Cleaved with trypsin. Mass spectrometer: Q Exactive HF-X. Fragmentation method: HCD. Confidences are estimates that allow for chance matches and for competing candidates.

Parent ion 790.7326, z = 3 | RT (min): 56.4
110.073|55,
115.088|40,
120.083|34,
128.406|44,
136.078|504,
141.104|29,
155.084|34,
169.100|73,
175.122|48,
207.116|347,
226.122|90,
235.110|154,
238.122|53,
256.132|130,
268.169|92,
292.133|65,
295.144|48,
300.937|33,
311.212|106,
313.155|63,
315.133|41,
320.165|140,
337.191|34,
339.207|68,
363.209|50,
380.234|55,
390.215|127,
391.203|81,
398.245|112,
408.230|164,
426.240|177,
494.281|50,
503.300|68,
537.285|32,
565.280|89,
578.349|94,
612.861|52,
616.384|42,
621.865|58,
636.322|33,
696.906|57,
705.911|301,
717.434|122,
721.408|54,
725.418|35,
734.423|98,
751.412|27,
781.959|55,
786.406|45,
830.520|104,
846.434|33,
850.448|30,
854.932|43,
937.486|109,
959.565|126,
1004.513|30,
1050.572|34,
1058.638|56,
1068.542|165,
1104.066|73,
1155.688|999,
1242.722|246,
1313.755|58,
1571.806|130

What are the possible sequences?
YAGADAIHPGYGFLSENLTFAR [confident]

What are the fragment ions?
175.122,y1
494.281,y4
721.408,y6
850.448,y7
937.486,y8
1050.572,y9
1571.806,y14
786.406,y14^2
854.932,y15^2
1004.513,y18^2
1068.542,y20^2
1104.066,y21^2
235.110,b2
292.133,b3
207.116,a2
315.133,int. AGAD
320.165,int. TFA
110.073,immonium H
120.083,immonium F
136.078,immonium Y
Another precursor seems to contribute: LGPASPVEITLLSQR, 2+, precursor 790.97. Ions: b3 268.169, b4 339.207, y3 390.215, b5 426.240, y4 503.300, y5 616.384, y6 717.434, b8 751.412, y7 830.520, y8 959.565, y9 1058.638, y10 1155.688, y11 1242.722, y12 1313.755